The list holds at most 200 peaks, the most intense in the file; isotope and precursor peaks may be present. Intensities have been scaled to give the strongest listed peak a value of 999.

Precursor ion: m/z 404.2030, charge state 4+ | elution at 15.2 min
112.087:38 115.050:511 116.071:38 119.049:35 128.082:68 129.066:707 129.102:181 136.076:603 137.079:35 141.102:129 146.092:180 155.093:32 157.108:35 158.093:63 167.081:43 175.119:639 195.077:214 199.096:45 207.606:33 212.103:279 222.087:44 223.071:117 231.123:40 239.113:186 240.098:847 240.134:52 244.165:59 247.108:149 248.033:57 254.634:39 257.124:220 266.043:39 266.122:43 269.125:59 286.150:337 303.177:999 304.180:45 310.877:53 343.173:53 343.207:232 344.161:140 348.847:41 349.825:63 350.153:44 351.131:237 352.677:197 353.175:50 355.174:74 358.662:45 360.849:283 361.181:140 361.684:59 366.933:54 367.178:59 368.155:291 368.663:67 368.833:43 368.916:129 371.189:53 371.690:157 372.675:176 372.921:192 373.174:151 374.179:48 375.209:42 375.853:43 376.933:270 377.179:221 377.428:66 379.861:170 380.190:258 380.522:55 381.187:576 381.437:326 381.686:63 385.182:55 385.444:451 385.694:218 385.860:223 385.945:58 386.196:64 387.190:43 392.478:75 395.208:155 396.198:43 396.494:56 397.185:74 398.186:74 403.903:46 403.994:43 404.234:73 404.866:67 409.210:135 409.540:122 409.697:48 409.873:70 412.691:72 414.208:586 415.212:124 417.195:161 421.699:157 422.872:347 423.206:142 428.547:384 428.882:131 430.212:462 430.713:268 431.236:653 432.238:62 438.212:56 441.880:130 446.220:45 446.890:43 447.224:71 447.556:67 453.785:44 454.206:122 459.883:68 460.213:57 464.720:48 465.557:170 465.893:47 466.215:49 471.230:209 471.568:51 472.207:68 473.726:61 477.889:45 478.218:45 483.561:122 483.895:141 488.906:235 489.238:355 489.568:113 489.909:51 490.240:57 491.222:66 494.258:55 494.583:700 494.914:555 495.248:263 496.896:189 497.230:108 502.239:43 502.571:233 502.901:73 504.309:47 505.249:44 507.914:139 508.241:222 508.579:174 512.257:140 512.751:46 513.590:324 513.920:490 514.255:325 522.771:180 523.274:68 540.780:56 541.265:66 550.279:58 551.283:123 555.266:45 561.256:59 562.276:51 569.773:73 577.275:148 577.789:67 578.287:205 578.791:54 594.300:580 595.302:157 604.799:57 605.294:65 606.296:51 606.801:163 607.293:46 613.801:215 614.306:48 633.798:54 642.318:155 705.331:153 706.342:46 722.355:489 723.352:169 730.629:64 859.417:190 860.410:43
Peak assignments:
mz,ion
303.177,y2
240.098,b2-NH3
431.236,y3
175.119,y1
136.076,immonium Y
414.208,y3-NH3
594.300,y4
722.355,y5
430.212,y6(2+)
286.150,y2-NH3
368.155,b3-NH3
430.713,y6(2+) M+1
257.124,b2
859.417,y6
239.113,b2-H2O
723.352,y5 M+1
606.801,y8-NH3(2+)
595.302,y4 M+1
421.699,y6-NH3(2+)
705.331,y5-NH3
577.275,y4-NH3
415.212,y3-NH3 M+1
551.283,y7(2+)
158.093,y1-NH3
432.238,y3 M+1
438.212,b6-NH3(2+)
385.182,b3
304.180,y2 M+1
502.239,b7-NH3(2+)
112.087,immonium R-NH3
137.079,immonium Y M+1
157.108,y1-H2O
207.606,y3-NH3(2+)
First choice: QQQQK(gg)HQYQQR
Confidence: 99%
Molecular formula: C66H104N26O22; Mass error: +0.6 ppm; Matched intensity: 31%; Backbone bonds with an ion: 9 of 10; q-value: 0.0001; Protein match: Eukaryotic translation initiation factor 3 subunit H (Eif3h, Q91WK2); Protein positions: 270-280; Protein's organism: Mus musculus; Measured neutral mass: 1612.783 Da; Residues whose order the peaks leave open: none

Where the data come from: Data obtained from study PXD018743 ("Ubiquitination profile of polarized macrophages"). Sample origin: Mus musculus. The study profiles protein ubiquitination in mouse macrophages polarized by different stimuli. Macrophages treated with PBS (control), LPS (pro-inflammatory) or IL-4 (alternative stimulation) were subjected to ubiquitin-remnant (K-ε-GG) peptide enrichment and label-free LC-MS/MS, one run per condition. Proteins were digested with trypsin. These are HCD spectra acquired on Q Exactive.